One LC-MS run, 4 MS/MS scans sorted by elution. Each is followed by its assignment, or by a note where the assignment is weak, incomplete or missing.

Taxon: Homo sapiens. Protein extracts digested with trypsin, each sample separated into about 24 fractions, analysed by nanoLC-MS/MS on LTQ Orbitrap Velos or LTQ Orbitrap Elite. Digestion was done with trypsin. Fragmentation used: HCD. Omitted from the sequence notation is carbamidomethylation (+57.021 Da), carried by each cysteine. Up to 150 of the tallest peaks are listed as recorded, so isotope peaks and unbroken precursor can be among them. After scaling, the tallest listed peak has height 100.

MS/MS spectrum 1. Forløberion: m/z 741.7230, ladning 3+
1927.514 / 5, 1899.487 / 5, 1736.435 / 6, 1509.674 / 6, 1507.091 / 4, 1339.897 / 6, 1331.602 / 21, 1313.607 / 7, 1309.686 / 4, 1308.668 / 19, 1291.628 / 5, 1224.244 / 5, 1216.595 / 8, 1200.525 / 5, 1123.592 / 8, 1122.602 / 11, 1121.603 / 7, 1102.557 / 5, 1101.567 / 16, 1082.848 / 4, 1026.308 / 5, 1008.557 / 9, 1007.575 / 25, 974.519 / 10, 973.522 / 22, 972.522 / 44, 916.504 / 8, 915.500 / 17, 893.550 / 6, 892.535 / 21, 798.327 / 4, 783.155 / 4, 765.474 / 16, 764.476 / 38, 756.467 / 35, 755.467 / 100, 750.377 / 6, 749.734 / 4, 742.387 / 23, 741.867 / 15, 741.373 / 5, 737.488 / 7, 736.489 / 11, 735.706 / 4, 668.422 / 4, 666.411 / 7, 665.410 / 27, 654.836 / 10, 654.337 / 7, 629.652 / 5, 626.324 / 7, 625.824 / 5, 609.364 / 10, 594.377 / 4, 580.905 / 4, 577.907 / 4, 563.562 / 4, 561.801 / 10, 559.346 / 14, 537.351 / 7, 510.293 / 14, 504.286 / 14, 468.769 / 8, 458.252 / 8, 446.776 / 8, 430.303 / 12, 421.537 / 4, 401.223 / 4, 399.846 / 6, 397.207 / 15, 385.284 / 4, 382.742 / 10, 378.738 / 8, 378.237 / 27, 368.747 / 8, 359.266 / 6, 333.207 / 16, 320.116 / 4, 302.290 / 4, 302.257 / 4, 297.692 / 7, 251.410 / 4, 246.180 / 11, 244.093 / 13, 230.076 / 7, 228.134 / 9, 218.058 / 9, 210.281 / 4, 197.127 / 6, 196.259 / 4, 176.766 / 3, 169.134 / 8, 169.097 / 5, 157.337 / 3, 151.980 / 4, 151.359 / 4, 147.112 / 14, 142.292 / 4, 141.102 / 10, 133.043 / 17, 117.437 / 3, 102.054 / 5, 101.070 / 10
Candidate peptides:
* APLRVQVQDN(+0.98)EGCPVEALVK, probability 0.95
Modifications: deamidation on N10
Protein: Filamin-A (FLNA, P21333)
Taxon: Homo sapiens
Neutral mass: 2222.147 Da
Fragment matches:
- y7, 755.467
- y9, 972.522
- b7, 764.476
- y7 13C, 756.467
- y7²⁺, 378.237
- b6, 665.410
- b9, 1007.575
- y9 13C, 973.522
- y12, 1331.602
- b8, 892.535
- b12, 1308.668
- imm(C(cam)), 133.043
- y8, 915.500
- y10, 1101.567
- b6²⁺, 333.207
- b7 13C, 765.474
- PVEA internal, 397.207
- y1, 147.112
- PVEAL internal, 510.293
- b9²⁺, 504.286
- y5, 559.346
- QD internal, 244.093
- y4, 430.303
- a7, 736.489
- b10, 1122.602
- y2, 246.180
- imm(Q), 101.070
- PVEALV internal, 609.364
- b12²⁺, 654.836
- b10²⁺, 561.801
- b7²⁺, 382.742
- y9 13C2, 974.519
- a2, 141.102
- VQ internal, 228.134
- GC internal, 218.058
- y7²⁺ 13C, 378.738
- y8 13C, 916.504
- y11, 1216.595
- b8²⁺, 446.776
- y8²⁺, 458.252
- PV-CO internal, 169.134
- b11²⁺, 626.324
- y12-H2O, 1313.607
- a7 13C, 737.488
- b6 13C, 666.411
- b5, 537.351
- PV internal, 197.127
- y3, 359.266
- b2, 169.097
- imm(E), 102.054
- b12-NH3, 1291.628
- parent-H2O³⁺, 735.706
- PLRVQ internal, 594.377

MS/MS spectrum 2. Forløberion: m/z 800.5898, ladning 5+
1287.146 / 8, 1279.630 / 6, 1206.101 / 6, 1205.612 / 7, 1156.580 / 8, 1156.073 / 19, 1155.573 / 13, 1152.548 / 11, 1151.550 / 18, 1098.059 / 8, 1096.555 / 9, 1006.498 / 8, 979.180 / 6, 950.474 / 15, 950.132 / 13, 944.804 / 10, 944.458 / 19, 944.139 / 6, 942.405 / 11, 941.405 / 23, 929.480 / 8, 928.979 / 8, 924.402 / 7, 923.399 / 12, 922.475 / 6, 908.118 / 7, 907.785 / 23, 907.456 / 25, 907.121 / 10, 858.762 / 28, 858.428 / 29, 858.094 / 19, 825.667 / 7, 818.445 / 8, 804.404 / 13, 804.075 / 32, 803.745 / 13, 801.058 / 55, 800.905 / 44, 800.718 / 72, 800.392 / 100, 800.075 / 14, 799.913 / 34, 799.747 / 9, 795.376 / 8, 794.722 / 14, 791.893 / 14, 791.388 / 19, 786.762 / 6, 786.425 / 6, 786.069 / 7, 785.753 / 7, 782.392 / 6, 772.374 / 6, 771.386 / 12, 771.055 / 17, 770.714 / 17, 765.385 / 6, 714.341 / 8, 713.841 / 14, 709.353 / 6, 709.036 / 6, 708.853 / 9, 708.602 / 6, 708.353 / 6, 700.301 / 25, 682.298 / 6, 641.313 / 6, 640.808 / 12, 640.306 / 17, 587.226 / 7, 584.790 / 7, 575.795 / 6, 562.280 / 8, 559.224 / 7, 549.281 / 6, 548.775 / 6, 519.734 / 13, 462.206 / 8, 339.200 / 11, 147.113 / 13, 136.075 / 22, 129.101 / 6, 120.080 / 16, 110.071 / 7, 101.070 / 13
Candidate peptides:
* YDGNHIPGSPLQFYVDAINSRHVSAYGPGLSHGMVNK as its M+1 isotope, probability 0.80
* YDGNHIPGSPLQFYVDAIN(+0.98)SRHVSAYGPGLSHGMVNK, probability 0.05
Protein: Filamin-C (FLNC, Q14315)
Taxon: Homo sapiens
Neutral mass: 3997.913 Da (M+1 peak)
Fragment matches, taking the likeliest candidate:
- parent⁵⁺, 800.392
- y23³⁺ 13C, 804.075
- y24³⁺ 13C, 858.428
- y24³⁺ 13C2, 858.762
- y25³⁺ 13C, 907.456
- b6, 700.301
- b9, 941.405
- y25³⁺ 13C2, 907.785
- imm(Y), 136.075
- y24³⁺, 858.094
- y22²⁺ 13C, 1156.073
- b11, 1151.550
- b12²⁺, 640.306
- y22³⁺ 13C, 771.055
- y22³⁺, 770.714
- imm(F), 120.080
- b13²⁺, 713.841
- imm(Q), 101.070
- y23³⁺, 803.745
- y22²⁺, 1155.573
- b10²⁺, 519.734
- y1, 147.113
- y23³⁺ 13C2, 804.404
- y22³⁺ 13C2, 771.386
- b9-H2O, 923.399
- b12²⁺ 13C, 640.808
- b9 13C, 942.405
- b11 13C, 1152.548
- PLQ internal, 339.200
- y25³⁺, 907.121
- y11, 1096.555
- y21²⁺, 1098.059
- y22²⁺ 13C2, 1156.580
- b9-H2O²⁺, 462.206
- b13²⁺ 13C, 714.341
- b14²⁺, 795.376
- imm(H), 110.071
- a5, 559.224
- b5, 587.226
- b9-H2O 13C, 924.402
- y25³⁺ 13C3, 908.118
- b12²⁺ 13C2, 641.313
- y7, 772.374
- y1-H2O, 129.101
- y11²⁺, 548.775
- b21³⁺, 782.392
- b12, 1279.630
- PGLSHG internal, 549.281
- b6-H2O, 682.298

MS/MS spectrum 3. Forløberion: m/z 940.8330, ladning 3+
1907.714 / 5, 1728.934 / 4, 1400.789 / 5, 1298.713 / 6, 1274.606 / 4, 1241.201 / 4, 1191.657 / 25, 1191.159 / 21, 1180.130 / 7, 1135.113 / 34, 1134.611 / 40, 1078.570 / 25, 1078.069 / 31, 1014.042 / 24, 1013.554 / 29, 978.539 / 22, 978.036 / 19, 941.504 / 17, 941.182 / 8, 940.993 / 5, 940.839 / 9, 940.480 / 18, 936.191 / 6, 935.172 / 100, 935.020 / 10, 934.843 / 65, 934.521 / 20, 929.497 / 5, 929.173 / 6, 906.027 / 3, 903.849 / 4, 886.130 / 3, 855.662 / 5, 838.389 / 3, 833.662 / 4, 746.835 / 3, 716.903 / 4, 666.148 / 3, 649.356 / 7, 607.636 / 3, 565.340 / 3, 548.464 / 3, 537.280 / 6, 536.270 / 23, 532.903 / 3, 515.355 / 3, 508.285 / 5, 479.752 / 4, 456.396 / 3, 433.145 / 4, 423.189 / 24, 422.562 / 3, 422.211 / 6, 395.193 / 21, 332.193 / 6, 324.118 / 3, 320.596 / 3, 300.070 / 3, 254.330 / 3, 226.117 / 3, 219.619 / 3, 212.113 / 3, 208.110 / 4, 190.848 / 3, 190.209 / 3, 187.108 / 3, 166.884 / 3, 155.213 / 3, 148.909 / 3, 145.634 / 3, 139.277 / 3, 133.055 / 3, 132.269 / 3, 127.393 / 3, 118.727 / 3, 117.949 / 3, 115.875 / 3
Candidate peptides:
* QPDVILEASGPEAIQIRDTLTQLNAK, probability 0.90
Modifications: none
Protein: Utrophin (UTRN, P46939)
Taxon: Homo sapiens
Neutral mass: 2819.477 Da
Fragment matches:
- parent-H2O³⁺ 13C, 935.172
- parent-H2O³⁺, 934.843
- y21²⁺, 1134.611
- y21²⁺ 13C, 1135.113
- y20²⁺, 1078.069
- y19²⁺, 1013.554
- y22²⁺ 13C, 1191.657
- y20²⁺ 13C, 1078.570
- b4-NH3, 423.189
- b5-NH3, 536.270
- y18²⁺ 13C, 978.539
- y22²⁺, 1191.159
- y17²⁺, 934.521
- y18²⁺, 978.036
- y17²⁺ 13C, 935.020
- parent³⁺, 940.839
- b22-NH3²⁺, 1180.130
- b6-NH3, 649.356
- y3, 332.193
- b4-H2O, 422.211
- y12, 1400.789
- b2-H2O, 208.110
- b3-NH3, 324.118
- b2, 226.117

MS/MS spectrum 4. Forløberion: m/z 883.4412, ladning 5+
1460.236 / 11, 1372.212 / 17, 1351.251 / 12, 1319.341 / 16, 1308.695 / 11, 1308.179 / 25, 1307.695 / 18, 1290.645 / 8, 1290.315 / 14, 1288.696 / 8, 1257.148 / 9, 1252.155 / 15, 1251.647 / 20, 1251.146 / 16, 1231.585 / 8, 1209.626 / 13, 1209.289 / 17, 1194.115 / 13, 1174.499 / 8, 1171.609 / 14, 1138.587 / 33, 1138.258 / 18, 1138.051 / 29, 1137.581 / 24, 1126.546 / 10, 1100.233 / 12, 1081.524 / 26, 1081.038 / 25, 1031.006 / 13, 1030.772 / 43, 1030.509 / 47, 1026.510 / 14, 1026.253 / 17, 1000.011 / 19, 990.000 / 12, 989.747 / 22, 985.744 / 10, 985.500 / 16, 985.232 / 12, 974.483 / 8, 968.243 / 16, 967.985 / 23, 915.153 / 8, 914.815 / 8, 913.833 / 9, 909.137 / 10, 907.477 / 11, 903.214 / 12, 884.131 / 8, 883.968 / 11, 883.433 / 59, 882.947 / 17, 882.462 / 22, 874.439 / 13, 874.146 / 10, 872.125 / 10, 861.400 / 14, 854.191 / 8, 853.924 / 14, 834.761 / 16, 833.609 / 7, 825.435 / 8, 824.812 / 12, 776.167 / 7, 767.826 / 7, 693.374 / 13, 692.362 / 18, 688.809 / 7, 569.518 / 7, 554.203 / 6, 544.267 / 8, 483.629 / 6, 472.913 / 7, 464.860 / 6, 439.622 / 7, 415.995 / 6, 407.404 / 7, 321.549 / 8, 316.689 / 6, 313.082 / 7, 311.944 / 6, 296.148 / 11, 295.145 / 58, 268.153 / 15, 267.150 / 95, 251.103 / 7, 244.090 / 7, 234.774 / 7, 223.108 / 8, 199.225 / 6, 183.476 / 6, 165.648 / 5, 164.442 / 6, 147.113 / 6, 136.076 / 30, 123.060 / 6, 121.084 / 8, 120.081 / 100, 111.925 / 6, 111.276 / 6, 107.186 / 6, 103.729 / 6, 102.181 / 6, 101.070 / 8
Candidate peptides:
* FFYSDQNVDSRDPVQLNLLYVQARDDILNGSHPVSFDK as its M+1 isotope, probability 0.85
* something else, probability 0.15
Modifications: none
Protein: Talin-1 (TLN1, Q9Y490)
Taxon: Homo sapiens
Neutral mass: 4412.170 Da (M+1 peak)
Fragment matches:
- imm(F), 120.081
- a2, 267.150
- b2, 295.145
- imm(Y), 136.076
- y19²⁺, 1081.038
- y20²⁺, 1137.581
- y22²⁺ 13C, 1251.647
- y23²⁺, 1307.695
- y6, 692.362
- y22²⁺, 1251.146
- a2 13C, 268.153
- y22²⁺ 13C2, 1252.155
- y21²⁺, 1194.115
- b2 13C, 296.148
- y23³⁺, 872.125
- b19²⁺, 1126.546
- imm(Q), 101.070
- y24³⁺, 914.815
- y24³⁺ 13C, 915.153
- y10²⁺, 544.267
- imm(F) 13C, 121.084
- y1, 147.113
- y2-NH3²⁺, 123.060